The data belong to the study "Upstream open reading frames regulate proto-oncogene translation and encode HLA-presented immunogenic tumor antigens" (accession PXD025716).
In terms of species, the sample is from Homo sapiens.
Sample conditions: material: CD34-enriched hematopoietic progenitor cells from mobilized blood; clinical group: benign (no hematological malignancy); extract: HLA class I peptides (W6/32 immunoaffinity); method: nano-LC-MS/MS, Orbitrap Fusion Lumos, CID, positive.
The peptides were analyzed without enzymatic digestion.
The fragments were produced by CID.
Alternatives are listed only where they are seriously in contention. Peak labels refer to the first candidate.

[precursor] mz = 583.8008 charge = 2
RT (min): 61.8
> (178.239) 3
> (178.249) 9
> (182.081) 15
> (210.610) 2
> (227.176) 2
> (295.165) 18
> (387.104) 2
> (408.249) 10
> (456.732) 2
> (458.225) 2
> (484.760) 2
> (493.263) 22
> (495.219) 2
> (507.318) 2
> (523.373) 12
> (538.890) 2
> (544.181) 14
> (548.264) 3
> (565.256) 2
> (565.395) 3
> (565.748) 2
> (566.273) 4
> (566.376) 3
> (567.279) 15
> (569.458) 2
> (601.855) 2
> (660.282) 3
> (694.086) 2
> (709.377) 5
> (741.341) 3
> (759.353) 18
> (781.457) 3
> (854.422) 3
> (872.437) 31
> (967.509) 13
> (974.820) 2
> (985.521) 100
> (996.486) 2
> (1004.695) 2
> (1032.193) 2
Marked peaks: 182.08: y1 +Y; 295.17: y2 +L; 408.25: y3 +L; 507.32: y4 +V; 709.38: y6 +DS; 996.49: y9 +ASE; 458.23: b5; 660.28: b7 +DS; 759.35: b8 +V; 872.44: b9 +L; 985.52: b10 +L; 741.34: b8-H2O; 854.42: b9-H2O; 967.51: b10-H2O; 227.18: int LL
Sequence: AVASEDSVLLY
Estimated confidence: 99%
Mods: none
Chemical formula: C52H83N11O19
Calculated monoisotopic mass: 1165.5867 Da
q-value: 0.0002
From protein: Chromatin assembly factor 1 subunit B (CHAF1B, Q13112)
Species: Homo sapiens
Measured neutral mass: 1165.587 Da
Residues whose order the peaks leave open: A1-V2, A3-E5, D6-S7